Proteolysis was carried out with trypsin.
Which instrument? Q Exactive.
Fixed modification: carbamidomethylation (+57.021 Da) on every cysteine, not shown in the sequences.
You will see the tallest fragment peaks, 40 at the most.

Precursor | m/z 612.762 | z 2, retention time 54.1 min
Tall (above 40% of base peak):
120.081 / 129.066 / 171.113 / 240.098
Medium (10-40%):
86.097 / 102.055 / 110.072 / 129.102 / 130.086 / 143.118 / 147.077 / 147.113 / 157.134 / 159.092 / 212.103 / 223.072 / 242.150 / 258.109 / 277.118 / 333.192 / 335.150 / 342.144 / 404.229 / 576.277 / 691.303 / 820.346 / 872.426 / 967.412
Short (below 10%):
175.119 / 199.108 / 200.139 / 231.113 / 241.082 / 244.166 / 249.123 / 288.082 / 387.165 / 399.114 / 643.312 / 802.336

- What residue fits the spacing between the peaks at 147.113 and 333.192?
  The match is tryptophan (W): gap 186.079, residue mass 186.079.

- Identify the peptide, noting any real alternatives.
  EQFEDGDAWK (confidence 99%)

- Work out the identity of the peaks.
  m/z 147.113: y1
m/z 333.192: y2
m/z 404.229: y3
m/z 576.277: y5
m/z 691.303: y6
m/z 820.346: y7
m/z 967.412: y8
m/z 258.109: b2
m/z 129.102: y1-18
m/z 130.086: y1-17
m/z 802.336: y7-18
m/z 240.098: b2-18
m/z 241.082: b2-17
m/z 387.165: b3-18
m/z 102.055: a1
m/z 249.123: internal FE-28
m/z 277.118: internal FE
m/z 288.082: internal DGD
m/z 120.081: immonium F
m/z 159.092: immonium W

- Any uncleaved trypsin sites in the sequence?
  Missed cleavages: none.